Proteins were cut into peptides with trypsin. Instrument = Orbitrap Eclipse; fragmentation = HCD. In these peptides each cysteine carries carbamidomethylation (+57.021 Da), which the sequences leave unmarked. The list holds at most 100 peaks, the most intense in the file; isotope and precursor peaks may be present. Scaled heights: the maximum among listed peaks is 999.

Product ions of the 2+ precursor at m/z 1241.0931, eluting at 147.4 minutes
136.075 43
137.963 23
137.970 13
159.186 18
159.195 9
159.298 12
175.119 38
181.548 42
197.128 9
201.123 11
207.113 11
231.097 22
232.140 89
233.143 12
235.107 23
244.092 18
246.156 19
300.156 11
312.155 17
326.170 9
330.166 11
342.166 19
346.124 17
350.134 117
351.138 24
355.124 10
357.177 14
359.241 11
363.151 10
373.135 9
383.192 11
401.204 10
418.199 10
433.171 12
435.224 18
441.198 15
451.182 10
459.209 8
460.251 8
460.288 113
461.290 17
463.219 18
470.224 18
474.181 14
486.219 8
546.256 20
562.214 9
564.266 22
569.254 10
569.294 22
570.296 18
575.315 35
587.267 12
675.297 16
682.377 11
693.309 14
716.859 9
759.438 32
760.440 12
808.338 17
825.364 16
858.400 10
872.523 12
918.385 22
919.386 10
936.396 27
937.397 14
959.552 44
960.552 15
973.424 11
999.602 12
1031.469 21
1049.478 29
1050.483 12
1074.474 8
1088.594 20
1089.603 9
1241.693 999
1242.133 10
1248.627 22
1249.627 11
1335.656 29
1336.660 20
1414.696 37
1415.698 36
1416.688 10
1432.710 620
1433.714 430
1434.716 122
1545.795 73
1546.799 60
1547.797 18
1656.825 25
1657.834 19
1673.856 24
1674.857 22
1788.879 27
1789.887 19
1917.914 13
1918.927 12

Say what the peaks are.
175.119,y1 +R
246.156,y2 +A
359.241,y3 +I
460.288,y4 +T
575.315,y5 +D
759.438,y6 +K[Propionyl]
872.523,y7 +L
959.552,y8 +S
1088.594,y9 +E
1248.627,y10 +C
1335.656,y11 +S
1432.710,y12 +P
716.859,y12 2+
1545.795,y13 +L
1673.856,y14 +Q
1788.879,y15 +D
1917.914,y16 +E
235.107,b2 +YA
350.134,b3 +D
463.219,b4 +L
564.266,b5 +T
693.309,b6 +E
808.338,b7 +D
936.396,b8 +Q
1049.478,b9 +L
1414.696,y12-H2O
1656.825,y14-NH3
546.256,b5-H2O
675.297,b6-H2O
918.385,b8-H2O
1031.469,b9-H2O
207.113,a2
435.224,a4
201.123,SL internal
231.097,TE internal
244.092,DQ internal
300.156,K[Propionyl]D internal
312.155,DLT-H2O internal
330.166,DLT internal
346.124,TED internal
355.124,EDQ-H2O internal
357.177,DQL internal
373.135,EDQ internal
383.192,K[Propionyl]DT-H2O internal
401.204,K[Propionyl]DT internal
459.209,DLTE internal
474.181,TEDQ internal
486.219,EDQL internal
136.075,Imm-Y
351.138,b3 13C
461.290,y4 13C
760.440,y6 13C
919.386,b8-H2O 13C
937.397,b8 13C
960.552,y8 13C
1050.483,b9 13C
1089.603,y9 13C
1249.627,y10 13C
1336.660,y11 13C
1415.698,y12-H2O 13C
1433.714,y12 13C
1434.716,y12 13C2
1546.799,y13 13C
1547.797,y13 13C2
1657.834,y14-NH3 13C
1674.857,y14 13C
1789.887,y15 13C
1918.927,y16 13C

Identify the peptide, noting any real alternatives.
YADLTEDQLPSCESLK[Propionyl]DTIAR (90%)

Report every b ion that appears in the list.
b2, b3, b4, b5, b6, b7, b8 and b9.

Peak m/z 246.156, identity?
What appears at m/z 246.156 is y2, namely the last 2 residues (AR), charge 1+.